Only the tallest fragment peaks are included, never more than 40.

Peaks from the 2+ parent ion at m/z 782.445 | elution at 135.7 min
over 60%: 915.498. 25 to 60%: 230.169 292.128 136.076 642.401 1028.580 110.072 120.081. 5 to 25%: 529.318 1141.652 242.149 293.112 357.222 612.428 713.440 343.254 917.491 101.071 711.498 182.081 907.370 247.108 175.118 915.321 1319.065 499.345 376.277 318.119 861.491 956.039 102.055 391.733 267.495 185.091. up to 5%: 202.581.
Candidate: (tmt)-LADLASDLLLQY
Est. probability: 99%
Theoretical neutral mass: 1562.8759 Da | Share of listed intensity explained: 63% | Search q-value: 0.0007 | Cleavage: one end was not made by the enzyme
What each peak is: 182.081: y1 +Y | 343.254: b1 +(tmt)-L | 529.318: b3 +AD | 642.401: b4 +L | 713.440: b5 +A | 915.498: b7 +SD | 1028.580: b8 +L | 292.128: y2-H2O | 293.112: y2-NH3 | 242.149: int. LQ | 101.071: immonium Q | 136.076: immonium Y | 230.169: cleaved tag

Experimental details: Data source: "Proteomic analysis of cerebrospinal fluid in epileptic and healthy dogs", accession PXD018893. The sample was obtained from Canis lupus familiaris. Protease: trypsin. The instrument used was Q Exactive Plus.